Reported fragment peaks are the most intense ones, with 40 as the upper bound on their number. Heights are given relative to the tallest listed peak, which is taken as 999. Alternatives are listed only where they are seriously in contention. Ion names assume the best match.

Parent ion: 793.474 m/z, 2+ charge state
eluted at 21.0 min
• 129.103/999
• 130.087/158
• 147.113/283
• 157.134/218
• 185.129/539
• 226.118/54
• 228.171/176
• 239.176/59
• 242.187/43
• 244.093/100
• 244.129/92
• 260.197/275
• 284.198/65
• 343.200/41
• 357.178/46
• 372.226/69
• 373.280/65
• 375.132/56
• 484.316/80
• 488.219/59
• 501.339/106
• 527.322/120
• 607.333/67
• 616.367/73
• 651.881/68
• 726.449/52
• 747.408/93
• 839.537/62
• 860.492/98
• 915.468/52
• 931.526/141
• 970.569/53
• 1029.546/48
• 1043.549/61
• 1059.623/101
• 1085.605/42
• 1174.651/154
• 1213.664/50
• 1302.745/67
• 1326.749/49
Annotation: y1 at 147.113, y2 at 260.197, y3 at 373.280, y4 at 501.339, y5 at 616.367, y6 at 747.408, y7 at 860.492, y8 at 931.526, y9 at 1059.623, y10 at 1174.651, y11 at 1302.745, y11^2+ at 651.881, b2 at 185.129, b3 at 284.198, b5 at 527.322, b7 at 726.449, b8 at 839.537, b9 at 970.569, b10 at 1085.605, b11 at 1213.664, b11^2+ at 607.333, b12 at 1326.749, y1-H2O at 129.103, y1-NH3 at 130.087, y2-H2O at 242.187, y4-NH3 at 484.316, a2 at 157.134, int(VK) at 228.171, int(DQ) at 244.093, int(KD) at 244.129, int(VKD) at 343.200, int(DQI) at 357.178, int(KDK) at 372.226, int(MDQ) at 375.132, int(LMDQ) at 488.219
Candidate sequences: {"LAVKDKALMDQIIK": "very high"}
Monoisotopic mass: 1584.9273 Da; Explained intensity: 95%; Backbone bonds with an ion: 12 of 13; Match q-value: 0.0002; Species: Nitrospira moscoviensis; Stretches of unproven order: L1-A2

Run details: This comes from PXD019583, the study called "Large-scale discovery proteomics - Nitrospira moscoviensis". The sample comes from Nitrospira moscoviensis. Experimental condition: strain: M-1; genome: NZ_CP011801.1; material: cells; medium: NOB mineral salts medium with nitrite; setting: membrane bioreactor, steady state; extract: membrane protein fraction (DDM solubilised). Proteins were cut into peptides with trypsin. For these measurements the instrument was Q Exactive.